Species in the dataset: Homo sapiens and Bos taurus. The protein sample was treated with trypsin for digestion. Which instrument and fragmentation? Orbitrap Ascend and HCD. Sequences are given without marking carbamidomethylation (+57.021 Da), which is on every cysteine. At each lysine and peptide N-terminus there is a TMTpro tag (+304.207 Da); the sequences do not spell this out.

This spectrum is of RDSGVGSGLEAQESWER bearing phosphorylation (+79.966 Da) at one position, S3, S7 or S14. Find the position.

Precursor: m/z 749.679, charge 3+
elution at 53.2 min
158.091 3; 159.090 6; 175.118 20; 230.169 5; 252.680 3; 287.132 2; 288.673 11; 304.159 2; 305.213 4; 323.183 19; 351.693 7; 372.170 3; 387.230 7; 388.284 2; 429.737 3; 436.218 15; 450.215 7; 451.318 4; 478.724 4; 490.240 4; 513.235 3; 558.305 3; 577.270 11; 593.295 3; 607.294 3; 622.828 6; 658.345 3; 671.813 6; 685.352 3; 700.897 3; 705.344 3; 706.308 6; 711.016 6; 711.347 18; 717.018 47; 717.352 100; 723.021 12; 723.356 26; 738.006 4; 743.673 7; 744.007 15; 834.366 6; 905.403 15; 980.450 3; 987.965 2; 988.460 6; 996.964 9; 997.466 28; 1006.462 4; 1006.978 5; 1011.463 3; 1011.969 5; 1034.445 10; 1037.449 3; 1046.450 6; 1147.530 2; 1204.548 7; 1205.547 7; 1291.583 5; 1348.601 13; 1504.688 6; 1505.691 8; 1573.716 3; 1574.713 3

On the basis of b(5)++ at 450.215, y(12) at 1348.601 and y(14) at 1504.688, the site that fits is S3, not S7. Compatible with y(4) at 577.270, y(7) at 905.403 and y(12) at 1348.601: S3. Not compatible: S14. The site of modification is S3; the peptide is RDS[Phospho]GVGSGLEAQESWER.

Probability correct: 99%
Assigned peaks: 158.091 (y(1)-NH3), 159.090 (Imm-W), 175.118 (y(1)), 287.132 (y(2)-NH3), 288.673 (b(2)++), 304.159 (y(2)), 305.213 (whole tag), 323.183 (b(3)-H3PO4++), 351.693 (b(4)-H3PO4++), 372.170 (b(3)++), 429.737 (b(6)-H3PO4++), 450.215 (b(5)++), 478.724 (b(6)++), 490.240 (y(3)), 513.235 (b(7)-H2O++), 558.305 (b(9)-H3PO4++), 577.270 (y(4)), 607.294 (b(9)++), 622.828 (b(10)-H3PO4++), 658.345 (b(11)-H3PO4++), 671.813 (b(10)++), 706.308 (y(5)), 717.018 (parent-H3PO4+++), 717.352 (parent-H3PO4+++ M+1), 743.673 (parent-H2O+++), 744.007 (parent-NH3+++), 834.366 (y(6)), 905.403 (y(7)), 987.965 (b(16)-H3PO4++), 1034.445 (y(8)), 1147.530 (y(9)), 1204.548 (y(10)), 1205.547 (y(10) M+1), 1291.583 (y(11)), 1348.601 (y(12)), 1504.688 (y(14)), 1505.691 (y(14) M+1), 1573.716 (y(15)-H3PO4), 1574.713 (y(15)-H3PO4 M+1)